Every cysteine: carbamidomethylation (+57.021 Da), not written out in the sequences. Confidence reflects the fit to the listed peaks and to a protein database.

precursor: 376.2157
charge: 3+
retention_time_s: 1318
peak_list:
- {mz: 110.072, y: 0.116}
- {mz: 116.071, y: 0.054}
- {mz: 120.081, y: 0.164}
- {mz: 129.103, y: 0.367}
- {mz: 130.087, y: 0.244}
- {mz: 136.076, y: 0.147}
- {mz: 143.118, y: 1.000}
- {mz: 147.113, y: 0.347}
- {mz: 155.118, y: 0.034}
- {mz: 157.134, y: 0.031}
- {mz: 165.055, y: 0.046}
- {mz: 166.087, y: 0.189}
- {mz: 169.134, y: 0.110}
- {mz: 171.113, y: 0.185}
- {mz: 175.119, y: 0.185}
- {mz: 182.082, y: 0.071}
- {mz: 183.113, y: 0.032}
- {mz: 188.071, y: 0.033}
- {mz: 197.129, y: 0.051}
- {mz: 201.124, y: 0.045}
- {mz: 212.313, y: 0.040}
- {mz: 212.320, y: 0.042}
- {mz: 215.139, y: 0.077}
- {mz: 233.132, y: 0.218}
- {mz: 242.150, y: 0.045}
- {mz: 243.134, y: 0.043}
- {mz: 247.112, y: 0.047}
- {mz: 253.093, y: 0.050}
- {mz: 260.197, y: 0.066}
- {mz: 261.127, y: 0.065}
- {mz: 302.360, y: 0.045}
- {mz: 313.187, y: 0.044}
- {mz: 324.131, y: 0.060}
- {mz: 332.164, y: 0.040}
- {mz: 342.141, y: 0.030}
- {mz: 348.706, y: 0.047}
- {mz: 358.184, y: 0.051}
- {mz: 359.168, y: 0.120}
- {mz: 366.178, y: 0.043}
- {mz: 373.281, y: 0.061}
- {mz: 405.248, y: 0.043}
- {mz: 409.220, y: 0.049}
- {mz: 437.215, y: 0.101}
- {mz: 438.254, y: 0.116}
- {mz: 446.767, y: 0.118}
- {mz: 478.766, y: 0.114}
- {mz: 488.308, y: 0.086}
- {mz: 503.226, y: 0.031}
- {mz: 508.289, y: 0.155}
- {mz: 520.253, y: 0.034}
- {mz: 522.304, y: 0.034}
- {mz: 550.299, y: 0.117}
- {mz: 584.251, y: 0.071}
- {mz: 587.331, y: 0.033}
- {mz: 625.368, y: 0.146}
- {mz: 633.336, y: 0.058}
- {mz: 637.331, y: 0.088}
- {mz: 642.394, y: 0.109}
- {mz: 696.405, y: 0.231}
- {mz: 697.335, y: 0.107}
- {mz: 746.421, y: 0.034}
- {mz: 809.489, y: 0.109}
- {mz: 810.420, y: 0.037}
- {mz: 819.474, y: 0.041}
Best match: AVM[+15.9949]LAHDLIK
Conf.: confident, 99%
Modified residues: oxidation on M3
Explained intensity: 59%
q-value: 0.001
Fragment annotation: 147.113 (y1), 260.197 (y2), 373.281 (y3), 488.308 (y4), 625.368 (y5), 313.187 (y5^2+), 696.405 (y6), 348.706 (y6^2+), 809.489 (y7), 405.248 (y7^2+), 478.766 (y8^2+), 171.113 (b2), 129.103 (y1-H2O), 130.087 (y1-NH3), 446.767 (y8-CH4SO^2+), 143.118 (a2), 233.132 (internal M[+15.9949]L-CO), 247.112 (internal VM[+15.9949]), 253.093 (internal HD), 261.127 (internal M[+15.9949]L), 324.131 (internal AHD), 332.164 (internal M[+15.9949]LA), 366.178 (internal HDL), 437.215 (internal LAHD), 110.072 (imm. H)

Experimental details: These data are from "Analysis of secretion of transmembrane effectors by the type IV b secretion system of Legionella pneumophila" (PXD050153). In terms of species, the sample is from Legionella pneumophila. Sucrose gradient membrane fractionation into 12 fractions, optional 8 M urea extraction, SDS-PAGE, in-gel trypsin/chymotrypsin digestion; Easy-nLC 1200 reversed phase 57 or 87 min gradient, Q Exactive HF data-dependent HCD. The digestion used trypsin. Note that fragmentation was by HCD.